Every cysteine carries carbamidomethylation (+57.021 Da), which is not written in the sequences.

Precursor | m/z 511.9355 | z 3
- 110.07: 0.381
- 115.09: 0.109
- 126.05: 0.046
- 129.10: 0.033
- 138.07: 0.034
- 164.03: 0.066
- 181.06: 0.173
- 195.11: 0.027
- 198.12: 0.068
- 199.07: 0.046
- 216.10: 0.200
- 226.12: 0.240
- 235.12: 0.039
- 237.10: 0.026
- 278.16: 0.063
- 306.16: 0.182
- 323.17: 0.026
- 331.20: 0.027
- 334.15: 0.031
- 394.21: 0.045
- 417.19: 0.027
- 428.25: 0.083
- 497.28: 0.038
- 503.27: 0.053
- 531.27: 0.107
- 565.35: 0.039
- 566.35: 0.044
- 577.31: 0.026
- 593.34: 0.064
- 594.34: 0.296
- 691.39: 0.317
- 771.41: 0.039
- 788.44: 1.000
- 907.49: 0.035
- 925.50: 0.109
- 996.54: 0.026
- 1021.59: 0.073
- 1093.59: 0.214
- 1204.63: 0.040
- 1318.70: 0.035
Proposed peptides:
1) SQPQPAHPPPPQPR: 99%
Calculated monoisotopic mass: 1532.7848 Da; Error: -0.1 ppm; Intensity explained: 77%; Backbone bonds with an ion: 8 of 13; From protein: Serrate RNA effector molecule homolog (LOC118279610, A0A9R0DWT5); Residues whose order the peaks leave open: S1-Q2, P3-Q4, P11-R14
Explained peaks: Imm-H = 110.07; PP internal = 195.11; QP-CO internal = 198.12; b2-NH3 = 199.07; b2 = 216.10; QP internal = 226.12; HP internal = 235.12; PAH internal = 306.16; PQP internal = 323.17; PQPA internal = 394.21; y4 = 497.28; PQPAH internal = 531.27; y5-NH3 = 577.31; y5 = 594.34; y6 = 691.39; y7-NH3 = 771.41; y7 = 788.44; y8 = 925.50; y9 = 996.54; y10 = 1093.59; y11-NH3 = 1204.63; y12 = 1318.70

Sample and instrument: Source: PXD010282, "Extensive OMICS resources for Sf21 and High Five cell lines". Species in the dataset: Spodoptera frugiperda and Trichoplusia ni. Proteins were proteolysed with trypsin. Fragment m/z values are singly charged equivalents where a charge could be assigned, and as recorded otherwise.